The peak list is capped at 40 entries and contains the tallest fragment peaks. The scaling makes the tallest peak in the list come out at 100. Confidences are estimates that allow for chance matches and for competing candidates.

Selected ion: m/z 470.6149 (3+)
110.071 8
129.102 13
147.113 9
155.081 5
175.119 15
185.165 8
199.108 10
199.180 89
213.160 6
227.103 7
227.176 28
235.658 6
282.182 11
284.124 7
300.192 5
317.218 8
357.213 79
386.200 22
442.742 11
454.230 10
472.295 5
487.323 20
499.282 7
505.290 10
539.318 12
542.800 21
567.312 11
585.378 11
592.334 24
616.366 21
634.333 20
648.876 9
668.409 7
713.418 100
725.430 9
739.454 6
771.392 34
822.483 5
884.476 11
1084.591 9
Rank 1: ILVSLLHEMAKR [99%]
PTMs: none | Formula: C63H112N18O16S | Precursor mass error: +0.3 ppm | Explained intensity: 49% | Bond coverage: 9 of 11 | Observed mass: 1408.823 Da | Order not shown by the fragments: M9-K11
Ion assignments: 110.071 = immonium H | 175.119 = y1+ | 185.165 = int. LV-CO | 199.180 = a2+ | 213.160 = int. LV | 227.176 = b2+ | 282.182 = int. LVS-H2O | 300.192 = int. LVS | 386.200 = y6++ | 442.742 = y7++ | 499.282 = y8++ | 505.290 = y4+ | 542.800 = y9++ | 592.334 = y10++ | 634.333 = y5+ | 648.876 = y11++ | 771.392 = y6+ | 884.476 = y7+ | 1084.591 = y9+
Probably mixed in: KLVMIPGPTPVVR, 3+, precursor 469.62. Ions: 472.295 = b4+ | 585.378 = b5+ | 668.409 = y6+ | 725.430 = y7+ | 739.454 = b7+ | 822.483 = y8+

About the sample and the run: Protein cleavage by trypsin. Fragmentation by HCD; spectra measured on Orbitrap Exploris 480.